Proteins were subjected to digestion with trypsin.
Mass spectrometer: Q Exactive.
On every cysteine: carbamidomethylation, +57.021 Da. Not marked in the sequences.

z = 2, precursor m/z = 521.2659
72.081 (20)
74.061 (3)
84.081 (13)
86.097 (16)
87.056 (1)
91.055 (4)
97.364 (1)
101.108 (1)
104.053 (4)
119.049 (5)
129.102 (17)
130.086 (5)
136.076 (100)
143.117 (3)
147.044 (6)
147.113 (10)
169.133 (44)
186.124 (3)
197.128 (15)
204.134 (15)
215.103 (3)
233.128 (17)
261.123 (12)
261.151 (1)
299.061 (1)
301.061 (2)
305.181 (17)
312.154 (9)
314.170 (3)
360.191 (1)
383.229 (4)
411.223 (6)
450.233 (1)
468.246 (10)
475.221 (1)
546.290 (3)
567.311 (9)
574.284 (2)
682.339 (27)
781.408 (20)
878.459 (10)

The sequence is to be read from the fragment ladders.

The precursor at m/z 521.2659, charge 2+, has a neutral mass of 1040.517 Da.

The y ladder begins at 19.018 (water plus a proton) and is read from the C-terminus:
y1 147.113: +128.095 = K
y2 204.134: +57.021 = G
y3 305.181: +101.047 = T
y4 468.246: +163.065 = Y
y5 567.311: +99.065 = V
y6 682.339: +115.028 = D
y7 781.408: +99.069 = V
y8 878.459: +97.051 = P
Subtracting the last y ion from MH+: 163.07 = Y

The b ions, taken from the N-terminus, build up from a proton (1.007):
b2 261.123: +260.116 = a gap, perhaps L/I + M(+15.99), or P + Y
b3 360.191: +99.068 = V
b4 475.221: +115.030 = D
b5 574.284: +99.063 = V

Spectrum assigned to YPVDVYTGK (calc. 1040.518 Da).

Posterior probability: 0.99
Peaks accounted for:
mz,ion
147.113,y1
204.134,y2
305.181,y3
468.246,y4
567.311,y5
682.339,y6
781.408,y7
878.459,y8
261.123,b2
360.191,b3
475.221,b4
574.284,b5
129.102,y1-H2O
130.086,y1-NH3
186.124,y2-H2O
450.233,y4-H2O
233.128,a2
546.290,a5
169.133,int PV-CO
197.128,int PV
215.103,int VD
312.154,int PVD
314.170,int VDV
411.223,int PVDV
72.081,imm(V)
74.061,imm(T)
84.081,imm(K-NH3)
101.108,imm(K)
136.076,imm(Y)